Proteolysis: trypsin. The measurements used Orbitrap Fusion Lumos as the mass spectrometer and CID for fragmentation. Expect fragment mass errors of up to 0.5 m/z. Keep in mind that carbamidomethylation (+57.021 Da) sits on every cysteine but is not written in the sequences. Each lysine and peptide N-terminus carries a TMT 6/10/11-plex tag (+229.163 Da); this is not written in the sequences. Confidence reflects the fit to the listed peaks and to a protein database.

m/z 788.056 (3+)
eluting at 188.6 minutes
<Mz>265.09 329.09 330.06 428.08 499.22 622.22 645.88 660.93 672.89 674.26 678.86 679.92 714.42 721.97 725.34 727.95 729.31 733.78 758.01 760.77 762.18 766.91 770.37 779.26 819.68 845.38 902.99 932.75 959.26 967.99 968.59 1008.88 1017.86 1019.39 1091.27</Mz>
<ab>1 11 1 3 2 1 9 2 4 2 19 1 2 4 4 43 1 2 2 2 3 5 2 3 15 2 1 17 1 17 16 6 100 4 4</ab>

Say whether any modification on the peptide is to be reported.
Yes. Reportable: oxidation on M18.

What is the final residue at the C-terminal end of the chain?
Y (tyrosine).

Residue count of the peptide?
A total of 19 residues.

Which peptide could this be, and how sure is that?
  VVNAPIFHVNSDDPEAVM(+15.99)Y: 99%

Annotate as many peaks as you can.
y18++ or b17++ 1017.86, y17++ or b16++ 967.99, b15++ 932.75, b13++ 819.68, y2 or b1 329.09, y6 725.34, b18++ 1091.27, y13++ 770.37

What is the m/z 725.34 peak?
m/z 725.34 is y6: the last 6 residues (PEAVMY), charge 1+.

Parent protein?
2-oxoglutarate dehydrogenase complex component E1 (Ogdh, Q5XI78), residues 467 to 485.

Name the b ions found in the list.
b13, b15 and b18.